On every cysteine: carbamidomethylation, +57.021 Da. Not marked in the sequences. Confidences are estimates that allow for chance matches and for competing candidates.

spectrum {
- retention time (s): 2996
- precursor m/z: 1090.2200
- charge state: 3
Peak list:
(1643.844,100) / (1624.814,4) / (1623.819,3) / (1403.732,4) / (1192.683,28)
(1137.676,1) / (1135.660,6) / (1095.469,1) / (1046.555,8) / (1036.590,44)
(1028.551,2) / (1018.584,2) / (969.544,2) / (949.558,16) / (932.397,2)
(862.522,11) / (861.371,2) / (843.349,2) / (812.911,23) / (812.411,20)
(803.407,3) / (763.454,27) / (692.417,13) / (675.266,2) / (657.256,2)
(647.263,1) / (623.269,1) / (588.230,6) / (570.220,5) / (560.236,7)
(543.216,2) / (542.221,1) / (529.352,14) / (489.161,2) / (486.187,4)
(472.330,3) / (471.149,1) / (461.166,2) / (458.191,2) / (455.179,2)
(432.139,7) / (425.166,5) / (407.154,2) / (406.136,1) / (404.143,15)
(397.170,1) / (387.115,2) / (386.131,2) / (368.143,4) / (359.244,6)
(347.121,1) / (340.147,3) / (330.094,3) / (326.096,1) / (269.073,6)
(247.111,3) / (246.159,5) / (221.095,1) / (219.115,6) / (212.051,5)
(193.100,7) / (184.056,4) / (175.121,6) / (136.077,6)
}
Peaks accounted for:
y(1) +R 175.121
y(2) +A 246.159
y(3) +L 359.244
y(4) +L 472.330
y(5) +G 529.352
y(6) +Y 692.417
y(7) +A 763.454
y(8) +V 862.522
y(9) +S 949.558
y(10) +S 1036.590
y(11) +V 1135.660
y(12) +G 1192.683
y(16) 1643.844
y(10)-H2O 1018.584
internal-GY-CO 193.100
internal-GY 221.095
Y immonium 136.077
Putative peptide: (carb)-ISEMGELGVLGPTIKGYGCAGVSSVAYGLLAR
Confidence: 90%
Modified residues: carbamylation on the N-terminus; Error: -7.6 ppm; Share of listed intensity explained: 61%; Source protein: Glutaryl-CoA dehydrogenase, mitochondrial (GCDH, Q92947); Location: 97-128; Protein's organism: Homo sapiens; Observed mass: 3267.638 Da

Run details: Sample species: Homo sapiens. Acquired with HCD fragmentation.